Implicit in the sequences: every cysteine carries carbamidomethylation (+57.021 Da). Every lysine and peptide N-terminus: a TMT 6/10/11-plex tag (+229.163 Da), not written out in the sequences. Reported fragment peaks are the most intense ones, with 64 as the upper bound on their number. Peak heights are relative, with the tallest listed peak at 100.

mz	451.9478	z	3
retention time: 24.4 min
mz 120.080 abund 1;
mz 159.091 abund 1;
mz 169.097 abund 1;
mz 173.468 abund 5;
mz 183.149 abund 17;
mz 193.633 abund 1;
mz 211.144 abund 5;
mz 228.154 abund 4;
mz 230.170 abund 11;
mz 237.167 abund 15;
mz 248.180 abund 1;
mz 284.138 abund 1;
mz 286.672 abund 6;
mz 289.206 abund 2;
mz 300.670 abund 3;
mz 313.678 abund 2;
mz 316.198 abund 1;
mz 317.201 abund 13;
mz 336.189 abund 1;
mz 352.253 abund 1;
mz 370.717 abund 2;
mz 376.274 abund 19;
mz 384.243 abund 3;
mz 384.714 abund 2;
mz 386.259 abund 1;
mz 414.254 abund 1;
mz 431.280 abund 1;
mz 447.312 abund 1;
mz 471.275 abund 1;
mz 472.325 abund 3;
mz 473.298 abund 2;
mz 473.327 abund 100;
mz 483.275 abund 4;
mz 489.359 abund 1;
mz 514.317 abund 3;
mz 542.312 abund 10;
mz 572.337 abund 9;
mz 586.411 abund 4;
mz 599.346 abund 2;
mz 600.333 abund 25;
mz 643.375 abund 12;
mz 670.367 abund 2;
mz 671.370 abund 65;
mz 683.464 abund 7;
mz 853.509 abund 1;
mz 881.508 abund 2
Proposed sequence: SPWAPLPK (0.99)
Modified residues: only the fixed ones; Chemical formula: C60[13C]8H106N12[15N]2O14; Error: -0.5 ppm; Matched intensity: 83%; Bond coverage: 7 of 7; Protein: Uncharacterized protein (CTHT_0039320, G0S3Y5); Residues: 348-355; Taxon: Chaetomium thermophilum; Order not shown by the fragments: none
Fragment matches:
376.274: y1
473.327: y2
237.167: y2(2+)
586.411: y3
683.464: y4
317.201: b1
414.254: b2
600.333: b3
671.370: b4
881.508: b6
289.206: a1
386.259: a2
572.337: a3
643.375: a4
853.509: a6
169.097: int AP
183.149: int PL-CO
211.144: int PL
284.138: int PW
159.091: imm. W
230.170: cleaved tag

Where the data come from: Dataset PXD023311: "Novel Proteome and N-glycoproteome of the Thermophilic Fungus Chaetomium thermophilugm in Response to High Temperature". Taxon: Thermochaetoides thermophila. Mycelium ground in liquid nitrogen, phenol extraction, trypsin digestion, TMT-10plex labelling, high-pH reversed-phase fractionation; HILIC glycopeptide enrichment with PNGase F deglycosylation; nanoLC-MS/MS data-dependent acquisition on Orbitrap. Conditions of this sample: strain: CGMCC 3.17990; material: mycelium; medium: CCM medium; time: 3 days growth; temperature: 30, 50 and 55 °C mixed in one TMT set; fraction: 9. Cleaved with trypsin. Fragmentation was carried out by HCD, with Q Exactive Plus as the instrument.